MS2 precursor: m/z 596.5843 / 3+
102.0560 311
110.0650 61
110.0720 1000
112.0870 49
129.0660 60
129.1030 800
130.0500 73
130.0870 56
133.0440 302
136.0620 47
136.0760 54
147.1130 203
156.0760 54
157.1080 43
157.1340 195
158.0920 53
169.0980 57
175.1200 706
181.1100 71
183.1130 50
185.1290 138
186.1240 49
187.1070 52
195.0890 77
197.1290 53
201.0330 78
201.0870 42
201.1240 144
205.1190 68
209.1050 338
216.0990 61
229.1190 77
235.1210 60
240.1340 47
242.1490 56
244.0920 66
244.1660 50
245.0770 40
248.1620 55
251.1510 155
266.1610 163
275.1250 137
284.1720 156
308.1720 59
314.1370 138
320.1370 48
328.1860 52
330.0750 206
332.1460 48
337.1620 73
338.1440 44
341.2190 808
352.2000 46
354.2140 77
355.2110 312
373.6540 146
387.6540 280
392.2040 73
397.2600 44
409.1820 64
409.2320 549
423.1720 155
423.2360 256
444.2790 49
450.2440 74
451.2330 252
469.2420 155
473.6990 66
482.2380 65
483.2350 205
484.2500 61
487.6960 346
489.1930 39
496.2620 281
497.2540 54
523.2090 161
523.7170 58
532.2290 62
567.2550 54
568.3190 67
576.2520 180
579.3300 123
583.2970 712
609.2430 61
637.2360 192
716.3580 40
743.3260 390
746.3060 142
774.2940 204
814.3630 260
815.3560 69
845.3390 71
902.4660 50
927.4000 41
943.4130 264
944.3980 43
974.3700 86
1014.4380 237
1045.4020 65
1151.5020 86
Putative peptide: C(+39.99)GELGHHAEAC(+57.02)SSPHR (prob. 0.75); alternatively other (prob. 0.25)
Precursor neutral mass: 1786.731 Da
Matched peaks: 175.12 y_1, 409.23 y_3, 205.12 y_3 2+, 496.26 y_4, 583.30 y_5, 743.33 y_6, 814.36 y_7, 943.41 y_8, 1014.44 y_9, 1151.50 y_10, 576.25 y_10 2+, 201.03 b_2, 330.08 b_3, 637.24 b_6, 774.29 b_7, 387.65 b_7 2+, 845.34 b_8, 423.17 b_8 2+, 974.37 b_9, 487.70 b_9 2+, 1045.40 b_10, 523.21 b_10 2+, 157.11 y_1-H2O, 158.09 y_1-NH3, 392.20 y_3-NH3, 567.26 y_10-H2O 2+, 609.24 a_6, 746.31 a_7, 181.11 HA-CO internal, 195.09 GH internal, 201.09 AE internal, 209.11 HA internal, 235.12 PH internal, 275.13 HH internal, 308.17 LGH internal, 320.14 HAE-H2O internal, 332.15 GHH internal, 338.14 HAE internal, 409.18 HAEA internal, 102.06 imm(E), 110.07 imm(H), 112.09 imm(R-NH3), 133.04 imm(C(cam))

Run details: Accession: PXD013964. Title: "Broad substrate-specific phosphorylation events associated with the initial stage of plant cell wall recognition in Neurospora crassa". Taxonomy: Neurospora crassa. Sample details: strain: FGSC 2489; genotype: wild type; medium: Vogel's salts, pre-grown on 2% sucrose; treatment: D-xylose; dose: 2 mM; time: 2 minute. enzyme=trypsin. The mass spectrometer was Q Exactive.